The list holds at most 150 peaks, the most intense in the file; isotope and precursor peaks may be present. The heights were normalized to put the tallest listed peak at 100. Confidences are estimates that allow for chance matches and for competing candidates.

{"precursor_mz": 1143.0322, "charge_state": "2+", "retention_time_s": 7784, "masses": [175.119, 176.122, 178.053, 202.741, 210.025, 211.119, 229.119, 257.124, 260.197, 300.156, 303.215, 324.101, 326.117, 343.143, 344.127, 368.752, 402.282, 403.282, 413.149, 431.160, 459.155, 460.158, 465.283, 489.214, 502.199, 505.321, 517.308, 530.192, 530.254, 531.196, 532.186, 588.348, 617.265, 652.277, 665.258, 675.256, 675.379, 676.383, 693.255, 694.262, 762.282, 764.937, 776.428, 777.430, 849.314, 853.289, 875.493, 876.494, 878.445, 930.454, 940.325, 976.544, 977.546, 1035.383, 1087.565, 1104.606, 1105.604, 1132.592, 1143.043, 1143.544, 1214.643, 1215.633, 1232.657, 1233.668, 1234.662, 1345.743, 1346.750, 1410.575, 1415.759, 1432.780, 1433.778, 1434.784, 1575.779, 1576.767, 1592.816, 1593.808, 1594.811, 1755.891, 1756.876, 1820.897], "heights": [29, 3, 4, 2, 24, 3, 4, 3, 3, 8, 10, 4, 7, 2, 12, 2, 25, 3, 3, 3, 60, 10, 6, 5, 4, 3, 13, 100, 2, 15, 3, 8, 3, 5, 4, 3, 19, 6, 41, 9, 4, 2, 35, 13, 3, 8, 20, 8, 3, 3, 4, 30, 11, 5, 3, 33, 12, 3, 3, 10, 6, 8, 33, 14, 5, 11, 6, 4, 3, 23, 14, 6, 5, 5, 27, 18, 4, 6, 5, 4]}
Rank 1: C[Pyro-carbamidomethyl]SLDAYC[Carbamidomethyl]SLQQTVTSADVKR, leaning, 70%
Precursor neutral mass: 2284.050 Da
Fragment ions: 175.119 is y(1) | 176.122 is y(1) 13C | 229.119 is internal LD | 257.124 is internal QQ | 300.156 is internal LDA | 303.215 is y(2) | 324.101 is internal YC[Carbamidomethyl] | 326.117 is b(3)-H2O | 344.127 is b(3) | 402.282 is y(3) | 403.282 is y(3) 13C | 431.160 is a(4) | 459.155 is b(4) | 460.158 is b(4) 13C | 489.214 is internal C[Carbamidomethyl]SLQ | 502.199 is a(5) | 517.308 is y(4) | 530.192 is b(5) | 531.196 is b(5) 13C | 588.348 is y(5) | 665.258 is a(6) | 675.256 is b(6)-H2O | 675.379 is y(6) | 676.383 is y(6) 13C | 693.255 is b(6) | 694.262 is b(6) 13C | 776.428 is y(7) | 777.430 is y(7) 13C | 853.289 is b(7) | 875.493 is y(8) | 876.494 is y(8) 13C | 878.445 is y(15)^2 | 940.325 is b(8) | 976.544 is y(9) | 977.546 is y(9) 13C | 1035.383 is b(9)-H2O | 1087.565 is y(10)-NH3 | 1104.606 is y(10) | 1105.604 is y(10) 13C | 1214.643 is y(11)-H2O | 1215.633 is y(11)-NH3 | 1232.657 is y(11) | 1233.668 is y(11) 13C | 1234.662 is y(11) 13C2 | 1345.743 is y(12) | 1346.750 is y(12) 13C | 1410.575 is b(12) | 1415.759 is y(13)-NH3 | 1432.780 is y(13) | 1433.778 is y(13) 13C | 1434.784 is y(13) 13C2 | 1575.779 is y(14)-NH3 | 1592.816 is y(14) | 1593.808 is y(14) 13C | 1594.811 is y(14) 13C2 | 1755.891 is y(15)

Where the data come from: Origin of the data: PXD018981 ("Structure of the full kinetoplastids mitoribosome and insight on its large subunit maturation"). The study's record names Leishmania tarentolae and Trypanosoma cruzi cruzi. Protease used: trypsin. Instrument: Q Exactive, HCD.